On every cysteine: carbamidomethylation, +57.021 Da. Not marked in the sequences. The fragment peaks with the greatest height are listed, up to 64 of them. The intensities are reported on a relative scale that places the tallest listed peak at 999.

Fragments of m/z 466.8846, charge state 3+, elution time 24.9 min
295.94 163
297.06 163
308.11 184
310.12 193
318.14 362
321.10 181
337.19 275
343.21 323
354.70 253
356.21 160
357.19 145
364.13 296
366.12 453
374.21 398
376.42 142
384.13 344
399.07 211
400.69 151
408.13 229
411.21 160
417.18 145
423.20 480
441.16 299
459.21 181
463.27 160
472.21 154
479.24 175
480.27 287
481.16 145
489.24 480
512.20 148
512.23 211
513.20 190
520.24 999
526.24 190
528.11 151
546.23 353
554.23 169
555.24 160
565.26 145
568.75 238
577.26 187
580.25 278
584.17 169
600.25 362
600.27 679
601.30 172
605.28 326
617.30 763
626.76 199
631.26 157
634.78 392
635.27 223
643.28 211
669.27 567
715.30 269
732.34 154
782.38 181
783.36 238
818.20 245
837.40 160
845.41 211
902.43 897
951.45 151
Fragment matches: y3 = 374.21, y4 = 489.24, y5 = 617.30, y6 = 732.34, y7 = 845.41, y8 = 902.43, y9^2 = 520.24, y11^2 = 643.28, b5 = 554.23, b10^2 = 577.26, y3-NH3 = 357.19, y4-NH3 = 472.21, y5-NH3 = 600.27, y6-NH3 = 715.30, y11-NH3^2 = 634.78, b10-NH3^2 = 568.75, a5 = 526.24, int(HGLD) = 423.20, int(DMHG) = 441.16
Plausible peptides:
* LDMHGLDQDQAR, 99%
Modified residues: none
Monoisotopic mass: 1397.6358 Da
Explained intensity: 42%
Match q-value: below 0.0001
From protein: MuttS related protein (CCNA_03855, A0A0H3CCN6)
Position in protein: 105-116
Species: Caulobacter vibrioides

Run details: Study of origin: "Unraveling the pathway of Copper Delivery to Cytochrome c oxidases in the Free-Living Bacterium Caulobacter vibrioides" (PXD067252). The sample analysed here came from Caulobacter vibrioides NA1000. Sample conditions: strain: NA1000; material: whole cells. Digested with trypsin. Note that the instrument was timsTOF Pro.